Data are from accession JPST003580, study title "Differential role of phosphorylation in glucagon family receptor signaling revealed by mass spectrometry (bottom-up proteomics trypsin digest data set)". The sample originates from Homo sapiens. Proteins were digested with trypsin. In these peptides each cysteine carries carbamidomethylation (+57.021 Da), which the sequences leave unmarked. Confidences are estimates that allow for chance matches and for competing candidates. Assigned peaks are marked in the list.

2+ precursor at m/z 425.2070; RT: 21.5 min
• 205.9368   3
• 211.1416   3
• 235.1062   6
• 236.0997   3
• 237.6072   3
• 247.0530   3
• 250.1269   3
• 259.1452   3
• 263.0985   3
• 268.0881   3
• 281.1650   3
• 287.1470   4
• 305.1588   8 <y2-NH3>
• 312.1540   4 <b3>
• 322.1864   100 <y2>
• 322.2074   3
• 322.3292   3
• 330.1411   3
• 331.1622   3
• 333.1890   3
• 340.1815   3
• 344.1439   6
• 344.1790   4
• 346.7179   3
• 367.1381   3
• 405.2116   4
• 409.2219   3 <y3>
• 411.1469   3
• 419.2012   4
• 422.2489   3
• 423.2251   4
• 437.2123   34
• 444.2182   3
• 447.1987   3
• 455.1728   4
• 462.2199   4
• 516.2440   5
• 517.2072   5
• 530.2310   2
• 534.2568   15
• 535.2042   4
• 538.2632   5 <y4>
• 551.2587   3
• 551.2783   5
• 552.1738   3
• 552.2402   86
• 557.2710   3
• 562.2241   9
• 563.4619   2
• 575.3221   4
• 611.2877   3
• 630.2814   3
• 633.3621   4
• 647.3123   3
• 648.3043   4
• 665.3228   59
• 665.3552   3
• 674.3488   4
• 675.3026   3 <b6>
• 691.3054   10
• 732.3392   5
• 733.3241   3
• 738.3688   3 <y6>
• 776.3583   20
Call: [Gln->pyro-Glu]-QVTESFR
Chance of being right: 98%
Next best: none found
Modifications: cyclisation to pyroglutamate on the N-terminus
Monoisotopic mass: 848.4028 Da
Precursor error: -4.0 ppm
Intensity explained: 24%
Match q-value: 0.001
Protein match: Chromatin remodeling regulator CECR2 (CECR2, Q9BXF3)
Protein positions: 255-261
Observed mass: 848.399 Da
Residues the ladder does not order: V2-T3